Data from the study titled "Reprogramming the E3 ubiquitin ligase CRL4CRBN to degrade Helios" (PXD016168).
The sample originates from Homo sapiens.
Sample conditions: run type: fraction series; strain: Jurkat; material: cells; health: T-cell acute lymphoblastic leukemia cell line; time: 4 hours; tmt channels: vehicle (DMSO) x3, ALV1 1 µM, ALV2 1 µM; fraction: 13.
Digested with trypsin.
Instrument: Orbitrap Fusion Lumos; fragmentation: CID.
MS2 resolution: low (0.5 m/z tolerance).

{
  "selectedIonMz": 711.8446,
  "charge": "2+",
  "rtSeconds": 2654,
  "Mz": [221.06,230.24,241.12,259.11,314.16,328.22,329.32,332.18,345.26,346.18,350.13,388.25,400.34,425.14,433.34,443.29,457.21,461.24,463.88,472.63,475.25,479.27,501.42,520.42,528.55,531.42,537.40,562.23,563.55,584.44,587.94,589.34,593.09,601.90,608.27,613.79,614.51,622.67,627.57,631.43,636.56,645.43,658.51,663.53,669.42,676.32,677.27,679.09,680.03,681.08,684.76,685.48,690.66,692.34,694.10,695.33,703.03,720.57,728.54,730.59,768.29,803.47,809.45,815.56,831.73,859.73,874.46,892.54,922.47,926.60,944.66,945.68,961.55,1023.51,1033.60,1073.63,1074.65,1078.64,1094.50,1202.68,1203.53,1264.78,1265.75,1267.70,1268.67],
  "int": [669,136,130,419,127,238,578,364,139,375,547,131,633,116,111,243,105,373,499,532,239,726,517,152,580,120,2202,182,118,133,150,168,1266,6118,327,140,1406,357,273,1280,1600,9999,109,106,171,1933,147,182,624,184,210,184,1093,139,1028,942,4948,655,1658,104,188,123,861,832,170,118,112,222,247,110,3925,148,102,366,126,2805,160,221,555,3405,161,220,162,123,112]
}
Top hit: (tmt)-VATLNSEEESD (99%)
Mods: a TMT 6/10/11-plex tag on the N-terminus; Molecular formula: C55[13C]4H96N13[15N]O26; Calculated monoisotopic mass: 1421.6725 Da; Protein match: Vigilin (HDLBP, Q00341); Protein positions: 26-36; Measured neutral mass: 1421.675 Da; Cleavage: one end was not made by the enzyme; Residues whose order the peaks leave open: S10-D11
Fragment matches: 221.06 = y2; 329.32 = b1; 332.18 = y3-H2O; 350.13 = y3; 400.34 = b2; 461.24 = y4-H2O; 479.27 = y4; 501.42 = b3; 608.27 = y5; 614.51 = b4; 695.33 = y6; 703.03 = p-H2O^2; 728.54 = b5; 809.45 = y7; 815.56 = b6; 922.47 = y8; 944.66 = b7; 945.68 = b7+i; 1023.51 = y9; 1073.63 = b8; 1074.65 = b8+i; 1094.50 = y10; 1202.68 = b9; 1203.53 = b9+i